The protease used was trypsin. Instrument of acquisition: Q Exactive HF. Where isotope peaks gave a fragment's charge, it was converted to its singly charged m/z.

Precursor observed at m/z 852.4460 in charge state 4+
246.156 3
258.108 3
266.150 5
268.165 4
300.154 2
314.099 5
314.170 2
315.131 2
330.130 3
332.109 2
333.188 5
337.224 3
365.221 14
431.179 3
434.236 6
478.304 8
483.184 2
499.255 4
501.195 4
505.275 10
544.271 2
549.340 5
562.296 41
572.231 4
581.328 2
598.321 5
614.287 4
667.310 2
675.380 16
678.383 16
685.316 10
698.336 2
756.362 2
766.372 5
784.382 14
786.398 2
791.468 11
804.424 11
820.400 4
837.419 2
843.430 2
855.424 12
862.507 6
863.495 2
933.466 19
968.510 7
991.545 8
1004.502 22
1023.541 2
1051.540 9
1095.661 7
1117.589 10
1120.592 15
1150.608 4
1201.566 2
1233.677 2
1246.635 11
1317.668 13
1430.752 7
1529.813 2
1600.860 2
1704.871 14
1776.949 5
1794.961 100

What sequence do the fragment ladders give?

Converting the precursor at m/z 852.4460 (4+) to neutral mass gives 3405.755 Da.

The y-ion series, read from the C-terminus, with a start of 19.018 (water plus a proton):
y2 246.156: +227.138 = perhaps A + R, or L/I + N, or Q + V (order unknown)
y3 333.188: +87.032 = S
y4 434.236: +101.048 = T
y5 505.275: +71.039 = A
y6 562.296: +57.021 = G
y7 675.380: +113.084 = L/I
y8 804.424: +129.044 = E
y9 933.466: +129.042 = E
y10 1004.502: +71.036 = A
y11 1117.589: +113.087 = L/I
y12 1246.635: +129.046 = E
y13 1317.668: +71.033 = A
y14 1430.752: +113.084 = L/I
y15 1529.813: +99.061 = V
y16 1600.860: +71.047 = A
y18 1794.961: +194.101 = maybe P + P
Delta mass, final y ion to intact peptide (MH+): 1611.80 = a stretch that the mass alone does not identify

b ions: N-terminus first, starting mass one proton (1.007):
b 258.108: +257.101 = perhaps A + W, or C(+57.02) + P, or E + Q (order unknown)
b 315.131: +57.023 = G
b 501.195: +186.064 = perhaps W, or A + D, or E + G (order unknown)
b 572.231: +71.036 = A
b 685.316: +113.085 = L/I
b 784.382: +99.066 = V
b 855.424: +71.042 = A
b 968.510: +113.086 = L/I

Given the precursor mass, the b ion at 968.510 and the y ion at 1794.961 break bonds that are 644.30 apart: a stretch that the mass alone does not identify

Combined: [257.101]G[186.064]ALVAL[644.30][194.101]AVLAELAEELGATS[227.138]. These steps give only the mass of each gap. Read L as L or I.

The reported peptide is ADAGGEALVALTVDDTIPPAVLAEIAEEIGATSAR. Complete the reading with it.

ADA weighs 257.101, for the gap of 257.101.
GE weighs 186.064, for the gap of 186.064.
TVDDTI weighs 644.302, for the gap of 644.30.
PP weighs 194.106, for the gap of 194.101.
AR weighs 227.138, for the gap of 227.138.
Calculated mass 3405.752 Da; observed 3405.755 Da.

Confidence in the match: 0.99
Identified fragments:
246.156	y(2)
258.108	b(3)
266.150	int. PPA
268.165	int. PAV
300.154	int. EIG
314.099	int. DDT-H2O
314.170	int. EAL
315.131	b(4)
330.130	int. VDD
332.109	int. DDT
333.188	y(3)
365.221	int. PPAV
431.179	int. TVDD
434.236	y(4)
478.304	int. PPAVL
483.184	b(6)-H2O
501.195	b(6)
505.275	y(5)
549.340	int. PPAVLA
562.296	y(6)
572.231	b(7)
581.328	int. PAVLAE
667.310	b(8)-H2O
675.380	y(7)
685.316	b(8)
766.372	b(9)-H2O
784.382	b(9)
804.424	y(8)
837.419	b(10)-H2O
855.424	b(10)
933.466	y(9)
968.510	b(11)
1004.502	y(10)
1051.540	b(12)-H2O
1117.589	y(11)
1150.608	b(13)-H2O
1246.635	y(12)
1317.668	y(13)
1430.752	y(14)
1529.813	y(15)
1600.860	y(16)
1776.949	y(18)-H2O
1794.961	y(18)